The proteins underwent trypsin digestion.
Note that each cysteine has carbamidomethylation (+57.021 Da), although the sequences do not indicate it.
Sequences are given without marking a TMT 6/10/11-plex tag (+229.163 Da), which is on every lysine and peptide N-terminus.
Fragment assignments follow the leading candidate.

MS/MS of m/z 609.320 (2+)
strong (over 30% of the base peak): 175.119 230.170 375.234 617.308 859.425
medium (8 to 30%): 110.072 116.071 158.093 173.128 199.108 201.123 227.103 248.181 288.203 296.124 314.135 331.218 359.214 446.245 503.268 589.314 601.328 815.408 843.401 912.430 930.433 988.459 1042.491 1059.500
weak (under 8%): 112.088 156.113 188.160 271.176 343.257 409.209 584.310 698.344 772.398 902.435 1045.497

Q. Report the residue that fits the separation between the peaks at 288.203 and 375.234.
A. Gap of 87.031 observed, consistent with residue mass 87.032 for serine (S).

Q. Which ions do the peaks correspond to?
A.
y1: 175.119
y2: 288.203
y3: 375.234
y5: 601.328
y7: 772.398
y8: 859.425
b1: 359.214
b2: 446.245
b3: 503.268
b4: 617.308
b6: 843.401
b7: 930.433
y1-NH3: 158.093
y2-NH3: 271.176
y5-NH3: 584.310
y6-NH3: 698.344
b7-H2O: 912.430
a1: 331.218
a4: 589.314
a6: 815.408
a7: 902.435
internal SI-CO: 173.128
internal PE-CO: 199.108
internal SI: 201.123
internal PE: 227.103
internal PES-H2O: 296.124
internal PES: 314.135
Imm-R-NH3: 112.088
cleaved tag: 230.170

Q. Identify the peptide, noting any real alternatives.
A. ESGNPESIR - 0.99